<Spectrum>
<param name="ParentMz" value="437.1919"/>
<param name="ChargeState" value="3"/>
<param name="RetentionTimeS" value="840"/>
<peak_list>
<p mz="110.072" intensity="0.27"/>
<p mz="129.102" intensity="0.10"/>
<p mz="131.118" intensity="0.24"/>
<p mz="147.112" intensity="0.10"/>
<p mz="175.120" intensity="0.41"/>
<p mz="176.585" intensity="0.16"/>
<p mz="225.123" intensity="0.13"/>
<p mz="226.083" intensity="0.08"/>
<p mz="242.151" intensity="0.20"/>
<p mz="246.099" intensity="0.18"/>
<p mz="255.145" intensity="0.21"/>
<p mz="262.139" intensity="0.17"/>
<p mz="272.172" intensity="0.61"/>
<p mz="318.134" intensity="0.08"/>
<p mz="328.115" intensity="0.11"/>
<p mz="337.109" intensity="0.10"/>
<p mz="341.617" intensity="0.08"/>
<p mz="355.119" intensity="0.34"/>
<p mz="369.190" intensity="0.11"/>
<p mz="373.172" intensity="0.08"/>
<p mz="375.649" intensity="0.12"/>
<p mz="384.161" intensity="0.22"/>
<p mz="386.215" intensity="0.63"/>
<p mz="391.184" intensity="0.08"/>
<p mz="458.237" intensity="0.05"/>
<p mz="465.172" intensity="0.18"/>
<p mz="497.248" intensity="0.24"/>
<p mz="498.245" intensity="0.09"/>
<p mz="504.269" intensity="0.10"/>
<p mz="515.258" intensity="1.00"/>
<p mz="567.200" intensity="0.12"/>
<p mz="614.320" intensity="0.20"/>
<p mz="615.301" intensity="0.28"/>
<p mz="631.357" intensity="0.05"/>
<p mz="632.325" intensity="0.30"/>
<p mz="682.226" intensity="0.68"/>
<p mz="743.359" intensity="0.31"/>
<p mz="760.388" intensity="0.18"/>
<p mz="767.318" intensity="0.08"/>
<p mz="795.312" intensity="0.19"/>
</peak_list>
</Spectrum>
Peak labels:
| m/z | ion |
|---|---|
| 515.258 | y4 |
| 682.226 | b6 |
| 386.215 | y3 |
| 272.172 | y2 |
| 175.120 | y1 |
| 355.119 | b3 |
| 110.072 | imm(H) |
| 497.248 | y4-18 |
| 255.145 | y2-17 |
| 795.312 | b7 |
| 465.172 | int. HPDD |
| 567.200 | b5 |
| 369.190 | y3-17 |
| 328.115 | int. PDD |
| 337.109 | b3-18 |
| 341.617 | b6^2+ |
| 767.318 | a7 |
Hits: {"GC(cam)HPDDIENPR": "confident, 99%"}
Modified residues: carbamidomethylation on C2 | Calculated mass: 1308.5517 Da | Intensity explained: 61% | Bonds covered: 7 of 10 | Source protein: Integrin beta (ITGB1, A0A8C0N387) | Residues: 74-84 | Precursor neutral mass: 1308.554 Da
Probable co-eluting peptide: LQQLEDK (2+), giving y1 147.112, b2 242.151, y2 262.139, y3 391.184, y4 504.269, y5 632.325, y6 760.388

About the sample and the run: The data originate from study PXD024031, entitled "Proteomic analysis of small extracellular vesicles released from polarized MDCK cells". Material from Canis lupus familiaris was analysed. The sample: strain: MDCK; material: small extracellular vesicles (100,000 g pellet) from conditioned medium; medium: culture medium without fetal bovine serum. Enzymatic digestion was performed using trypsin. The measurements were made on Q Exactive.